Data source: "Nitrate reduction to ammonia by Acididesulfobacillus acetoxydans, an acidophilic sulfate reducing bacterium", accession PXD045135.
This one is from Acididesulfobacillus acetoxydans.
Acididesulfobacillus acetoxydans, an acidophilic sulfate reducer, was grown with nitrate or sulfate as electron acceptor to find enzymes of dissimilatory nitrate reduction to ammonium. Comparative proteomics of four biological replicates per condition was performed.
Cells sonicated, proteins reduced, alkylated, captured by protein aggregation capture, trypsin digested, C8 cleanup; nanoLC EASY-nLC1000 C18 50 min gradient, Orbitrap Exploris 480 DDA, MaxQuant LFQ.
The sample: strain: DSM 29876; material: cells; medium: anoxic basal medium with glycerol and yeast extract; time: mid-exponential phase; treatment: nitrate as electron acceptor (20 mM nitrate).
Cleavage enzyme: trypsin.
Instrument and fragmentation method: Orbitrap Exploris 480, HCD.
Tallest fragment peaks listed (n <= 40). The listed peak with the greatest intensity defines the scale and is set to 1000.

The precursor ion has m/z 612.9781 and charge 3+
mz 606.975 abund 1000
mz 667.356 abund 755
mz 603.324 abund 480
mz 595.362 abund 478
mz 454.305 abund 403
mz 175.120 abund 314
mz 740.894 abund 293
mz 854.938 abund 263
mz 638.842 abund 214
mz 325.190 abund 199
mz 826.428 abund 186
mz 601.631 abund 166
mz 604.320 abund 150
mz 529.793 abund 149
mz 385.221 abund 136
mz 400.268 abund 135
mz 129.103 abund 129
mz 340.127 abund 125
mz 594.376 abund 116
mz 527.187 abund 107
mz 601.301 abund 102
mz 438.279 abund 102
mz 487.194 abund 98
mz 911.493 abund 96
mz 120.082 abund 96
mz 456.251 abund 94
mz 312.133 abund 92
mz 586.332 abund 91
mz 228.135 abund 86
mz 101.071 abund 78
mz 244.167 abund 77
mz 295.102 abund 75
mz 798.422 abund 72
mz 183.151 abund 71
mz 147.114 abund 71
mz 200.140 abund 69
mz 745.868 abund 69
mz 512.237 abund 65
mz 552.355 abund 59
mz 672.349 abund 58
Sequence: QGGNFGAFTTNRPATAAR
Confidence in the match: almost certain
Modified residues: none; Bonds covered: 9 of 17; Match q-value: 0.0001
Assignments:
606.975	precursor-18^3
667.356	y(13)^2
603.324	y(11)^2
175.120	y(1)
740.894	y(14)^2
854.938	y(17)^2
638.842	y(12)^2
826.428	y(16)^2
529.793	y(10)^2
340.127	b(4)-17
487.194	b(5)-17
120.082	F immonium
586.332	y(6)
101.071	a(1)